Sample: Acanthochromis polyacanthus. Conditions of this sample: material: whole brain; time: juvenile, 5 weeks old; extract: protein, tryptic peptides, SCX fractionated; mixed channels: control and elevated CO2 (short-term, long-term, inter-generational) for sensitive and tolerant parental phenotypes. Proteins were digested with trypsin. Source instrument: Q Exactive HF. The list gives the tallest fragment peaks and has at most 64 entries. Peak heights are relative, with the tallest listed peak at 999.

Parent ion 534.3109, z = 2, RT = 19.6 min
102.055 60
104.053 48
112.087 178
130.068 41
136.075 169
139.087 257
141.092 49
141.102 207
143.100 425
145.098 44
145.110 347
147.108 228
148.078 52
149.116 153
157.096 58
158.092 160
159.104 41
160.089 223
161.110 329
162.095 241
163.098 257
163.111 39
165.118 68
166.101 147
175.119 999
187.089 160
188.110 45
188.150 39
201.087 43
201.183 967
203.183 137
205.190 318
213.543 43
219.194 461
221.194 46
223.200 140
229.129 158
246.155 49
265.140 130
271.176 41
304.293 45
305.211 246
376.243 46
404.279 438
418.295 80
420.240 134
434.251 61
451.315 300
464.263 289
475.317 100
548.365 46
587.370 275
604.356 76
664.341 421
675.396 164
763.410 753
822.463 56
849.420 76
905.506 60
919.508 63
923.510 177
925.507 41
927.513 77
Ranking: {"[iTRAQ8plex]-VAEAFAR": 0.99}
PTMs: an iTRAQ 8-plex tag on the N-terminus
Precursor mass error: -0.5 ppm
Matched intensity: 29%
Neutral mass: 1066.607 Da
Peaks accounted for: immonium E at 102.055, immonium R-NH3 at 112.087, y1-NH3 at 158.092, y1 at 175.119, y2-NH3 at 229.129, y2 at 246.155, intact tag at 305.211, b1 at 404.279, y4 at 464.263, b2 at 475.317, b3 at 604.356, y6 at 664.341, b4 at 675.396, b5 at 822.463